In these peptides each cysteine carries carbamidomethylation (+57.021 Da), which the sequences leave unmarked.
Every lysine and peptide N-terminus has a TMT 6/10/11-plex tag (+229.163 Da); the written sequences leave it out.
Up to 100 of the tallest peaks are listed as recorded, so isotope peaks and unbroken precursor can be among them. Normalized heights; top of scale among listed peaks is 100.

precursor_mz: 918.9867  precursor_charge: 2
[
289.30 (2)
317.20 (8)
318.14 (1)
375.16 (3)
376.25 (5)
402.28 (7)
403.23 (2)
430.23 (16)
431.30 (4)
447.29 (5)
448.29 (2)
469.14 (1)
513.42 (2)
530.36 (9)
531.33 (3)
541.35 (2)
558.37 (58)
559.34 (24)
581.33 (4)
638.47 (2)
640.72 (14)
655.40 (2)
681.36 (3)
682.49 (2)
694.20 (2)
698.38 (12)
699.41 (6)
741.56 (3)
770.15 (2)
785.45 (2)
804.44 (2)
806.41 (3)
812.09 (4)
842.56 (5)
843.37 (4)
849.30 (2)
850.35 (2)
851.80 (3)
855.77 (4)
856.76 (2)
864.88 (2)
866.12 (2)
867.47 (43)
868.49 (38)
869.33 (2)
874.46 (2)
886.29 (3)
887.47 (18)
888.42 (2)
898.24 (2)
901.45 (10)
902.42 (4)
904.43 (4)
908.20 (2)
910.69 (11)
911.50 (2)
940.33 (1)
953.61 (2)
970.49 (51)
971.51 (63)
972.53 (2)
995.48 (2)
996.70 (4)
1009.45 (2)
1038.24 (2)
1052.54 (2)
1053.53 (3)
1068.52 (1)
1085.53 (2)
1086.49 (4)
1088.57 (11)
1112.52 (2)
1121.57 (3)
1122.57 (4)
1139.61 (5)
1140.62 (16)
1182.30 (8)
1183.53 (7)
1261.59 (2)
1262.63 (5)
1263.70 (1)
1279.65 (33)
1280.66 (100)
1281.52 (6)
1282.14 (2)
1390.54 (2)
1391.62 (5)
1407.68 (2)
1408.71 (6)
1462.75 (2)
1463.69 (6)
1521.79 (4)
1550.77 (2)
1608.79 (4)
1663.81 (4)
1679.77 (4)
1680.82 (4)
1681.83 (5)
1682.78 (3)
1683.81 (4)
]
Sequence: SLQPPDGAGSPPESLR
Match confidence: 0.99
Modified residues: only the fixed ones
Molecular formula: C76[13C]4H130N21[15N]O27
Calculated monoisotopic mass: 1835.9580 Da
Intensity explained: 44%
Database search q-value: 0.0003
Precursor neutral mass: 1835.959 Da
Residues the ladder does not order: P5-D6, G7-A8, P11-E13, S14-R16
Peak identities:
b1	317.20
y3	375.16
a2	402.28
b2	430.23
b2 isotope	431.30
a3	530.36
b3-NH3	541.35
b3	558.37
b3 isotope	559.34
y13++	640.72
b4	655.40
y6-NH3	681.36
y6	698.38
y6 isotope	699.41
y7	785.45
y8	842.56
b6-NH3	850.35
b6	867.47
precursor-NH3++	910.69
y10	970.49
b9	1052.54
b10-H2O	1121.57
b10-NH3	1122.57
b10	1139.61
y13-NH3	1262.63
y13-NH3 isotope	1263.70
y13	1279.65
y14	1407.68
b13	1462.75
a14	1521.79

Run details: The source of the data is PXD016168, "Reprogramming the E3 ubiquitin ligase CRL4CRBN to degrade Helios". Source species: Homo sapiens. Sample details: run type: fraction series; strain: Jurkat; material: cells; health: T-cell acute lymphoblastic leukemia cell line; time: 4 hours; tmt channels: vehicle (DMSO) x3, ALV1 1 µM, ALV2 1 µM; fraction: 7. The digestion used trypsin. Instrument: Orbitrap Fusion Lumos; fragmentation: CID. Fragment tolerance: 0.5 m/z.